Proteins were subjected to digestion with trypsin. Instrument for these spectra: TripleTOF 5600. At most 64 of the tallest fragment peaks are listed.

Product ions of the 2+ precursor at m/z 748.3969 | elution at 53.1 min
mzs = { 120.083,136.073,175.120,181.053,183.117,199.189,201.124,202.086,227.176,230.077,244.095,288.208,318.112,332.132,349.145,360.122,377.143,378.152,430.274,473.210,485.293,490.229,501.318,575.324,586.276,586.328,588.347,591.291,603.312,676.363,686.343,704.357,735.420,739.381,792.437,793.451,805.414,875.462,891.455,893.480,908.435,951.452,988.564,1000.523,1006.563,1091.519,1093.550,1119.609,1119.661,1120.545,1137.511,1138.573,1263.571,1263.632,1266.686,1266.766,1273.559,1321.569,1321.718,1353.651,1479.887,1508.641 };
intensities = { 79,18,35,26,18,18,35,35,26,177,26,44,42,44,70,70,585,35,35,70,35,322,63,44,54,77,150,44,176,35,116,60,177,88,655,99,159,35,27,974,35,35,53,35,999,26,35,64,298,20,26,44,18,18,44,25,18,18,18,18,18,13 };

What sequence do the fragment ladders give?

Precursor record: m/z 748.3969 | charge 2+ | neutral mass 1494.779 Da.

We read the y series from the C-terminus, starting from water plus a proton (19.018):
y1 175.120: +156.102 = R
y2 288.208: +113.088 = L/I
y4 430.274: +142.066 = tentatively A + A
y5 501.318: +71.044 = A
y6 588.347: +87.029 = S
y7 735.420: +147.073 = F
y8 792.437: +57.017 = G
y9 893.480: +101.043 = T
y10 1006.563: +113.083 = L/I
y11 1119.661: +113.098 = L/I
Gap from the last y ion to MH+: 376.13 = an unassigned stretch

b-ion ladder, read starting at the N-terminus, from a single proton (1.007):
b2 230.077: +229.070 = a gap that fits D + N (order open)
b3 377.143: +147.066 = F
b4 490.229: +113.086 = L/I
b5 603.312: +113.083 = L/I
b6 704.357: +101.045 = T
b8 908.435: +204.078 = a gap that fits F + G (order open)

These steps get as far as [229.070]FLLTGFSA[142.066]LR, leaving the gaps open. Any L could be I.

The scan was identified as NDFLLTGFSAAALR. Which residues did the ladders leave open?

The gap of 229.070 is ND, calculated 229.070.
The gap of 142.066 is AA, calculated 142.074.
Peptide mass: 1494.783 Da (calculated).

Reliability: confident
Assignments:
ion	m/z
y10	1006.563
y9	893.480
y8	792.437
b3	377.143
b4	490.229
y11	1119.661
y7	735.420
b2	230.077
b5	603.312
y6	588.347
b6-H2O	686.343
y8 iso1	793.451
precursor-H2O(2+)	739.381
imm(F)	120.083
a3	349.145
b3-NH3	360.122
b4-NH3	473.210
y5	501.318
b6	704.357
b5-NH3	586.276
y10-H2O	988.564
y2	288.208
a5	575.324
y12	1266.686
y4	430.274
y9-H2O	875.462
y1	175.120
a2	202.086
b3 iso1	378.152
a6	676.363
b8	908.435
b8-NH3	891.455
int LL	227.176
b11-NH3	1120.545
b13	1321.718